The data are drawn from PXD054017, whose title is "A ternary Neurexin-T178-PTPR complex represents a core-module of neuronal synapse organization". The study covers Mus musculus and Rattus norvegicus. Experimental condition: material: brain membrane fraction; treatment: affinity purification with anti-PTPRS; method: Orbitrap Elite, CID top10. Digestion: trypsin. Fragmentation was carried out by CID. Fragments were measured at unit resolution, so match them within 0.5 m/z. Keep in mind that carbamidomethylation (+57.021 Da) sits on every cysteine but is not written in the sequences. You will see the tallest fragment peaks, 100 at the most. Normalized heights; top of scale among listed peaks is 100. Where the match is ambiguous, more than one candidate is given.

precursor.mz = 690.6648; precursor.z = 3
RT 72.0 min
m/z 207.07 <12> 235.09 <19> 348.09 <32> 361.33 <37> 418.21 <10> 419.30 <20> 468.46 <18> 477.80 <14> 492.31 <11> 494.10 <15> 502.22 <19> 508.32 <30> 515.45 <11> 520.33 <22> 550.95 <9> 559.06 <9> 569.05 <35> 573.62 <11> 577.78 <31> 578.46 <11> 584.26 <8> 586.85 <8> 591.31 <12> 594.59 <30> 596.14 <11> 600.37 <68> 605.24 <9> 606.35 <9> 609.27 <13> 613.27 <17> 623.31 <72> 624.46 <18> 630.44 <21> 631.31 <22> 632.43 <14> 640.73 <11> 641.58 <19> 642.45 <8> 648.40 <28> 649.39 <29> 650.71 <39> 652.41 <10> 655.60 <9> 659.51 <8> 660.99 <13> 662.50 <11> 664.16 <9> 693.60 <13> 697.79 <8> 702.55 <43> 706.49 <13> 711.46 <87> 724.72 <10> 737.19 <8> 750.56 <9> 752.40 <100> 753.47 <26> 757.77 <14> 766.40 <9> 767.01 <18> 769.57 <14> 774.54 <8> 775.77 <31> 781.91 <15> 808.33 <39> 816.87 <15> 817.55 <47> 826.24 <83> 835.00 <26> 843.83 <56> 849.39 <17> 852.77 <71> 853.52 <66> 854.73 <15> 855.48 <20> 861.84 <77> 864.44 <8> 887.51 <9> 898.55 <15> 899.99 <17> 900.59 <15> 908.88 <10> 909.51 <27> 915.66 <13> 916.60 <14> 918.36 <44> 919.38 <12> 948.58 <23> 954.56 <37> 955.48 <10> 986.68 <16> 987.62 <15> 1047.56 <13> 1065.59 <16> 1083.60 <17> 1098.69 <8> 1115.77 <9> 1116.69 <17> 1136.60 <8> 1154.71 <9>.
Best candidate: AYIATQ(+0.98)GPLAETTEDFWR (very strong, 98%)
Formula: C94H136N22O31 | Error: -0.8 ppm | Matched intensity: 50% | Cleavages seen: 15 of 17
Marked peaks: {"235.09": "b_2", "348.09": "b_3", "361.33": "y_2", "419.30": "b_4", "508.32": "y_3", "520.33": "b_5", "559.06": "b_11^2+", "577.78": "y_9^2+", "600.37": "b_12-18^2+", "606.35": "y_4-17", "609.27": "b_12^2+", "623.31": "y_4", "624.46": "y_4 isotope", "649.39": "b_6", "706.49": "b_7", "711.46": "y_12^2+", "724.72": "b_14^2+", "752.40": "y_5", "753.47": "y_5 isotope", "775.77": "y_13^2+", "781.91": "b_15^2+", "826.24": "y_14^2+", "853.52": "y_6", "855.48": "b_16^2+", "861.84": "y_15^2+", "916.60": "b_9", "918.36": "y_16^2+", "948.58": "b_17^2+", "954.56": "y_7", "955.48": "y_7 isotope", "1083.60": "y_8", "1098.69": "b_11-18", "1116.69": "b_11", "1154.71": "y_9"}